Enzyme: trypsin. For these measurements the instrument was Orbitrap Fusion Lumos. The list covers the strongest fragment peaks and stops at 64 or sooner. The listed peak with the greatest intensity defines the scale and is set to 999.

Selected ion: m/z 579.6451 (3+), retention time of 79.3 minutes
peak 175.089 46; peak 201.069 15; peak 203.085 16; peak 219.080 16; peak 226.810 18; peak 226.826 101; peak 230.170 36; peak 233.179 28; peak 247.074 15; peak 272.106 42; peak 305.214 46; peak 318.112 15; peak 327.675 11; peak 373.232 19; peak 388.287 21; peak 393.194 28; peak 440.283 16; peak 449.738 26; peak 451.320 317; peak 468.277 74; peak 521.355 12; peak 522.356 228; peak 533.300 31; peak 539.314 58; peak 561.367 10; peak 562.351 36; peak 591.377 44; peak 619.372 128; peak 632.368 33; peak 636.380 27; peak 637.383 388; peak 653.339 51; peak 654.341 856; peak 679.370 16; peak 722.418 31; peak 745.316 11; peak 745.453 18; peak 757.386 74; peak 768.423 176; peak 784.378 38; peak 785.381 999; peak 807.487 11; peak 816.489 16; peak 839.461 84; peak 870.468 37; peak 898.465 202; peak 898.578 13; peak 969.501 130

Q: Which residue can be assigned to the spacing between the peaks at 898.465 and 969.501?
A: A difference of 71.036 is observed; it matches alanine (A), residue mass 71.037.

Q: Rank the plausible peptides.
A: (tmtpro)-YADMLAMS(fo)AK(tmtpro)
Confidence in the match: fairly high, 90%

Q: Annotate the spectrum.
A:
175.089 AM-CO internal
203.085 AM internal
219.080 DM-CO internal
247.074 DM internal
305.214 intact tag
318.112 ADM internal
440.283 a1
451.320 y1
468.277 b1
522.356 y2
539.314 b2
619.372 y3-H2O
637.383 y3
654.341 b3
757.386 a4
768.423 y4
785.381 b4
839.461 y5
870.468 a5
898.465 b5
969.501 b6

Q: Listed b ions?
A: b1, b2, b3, b4, b5 and b6.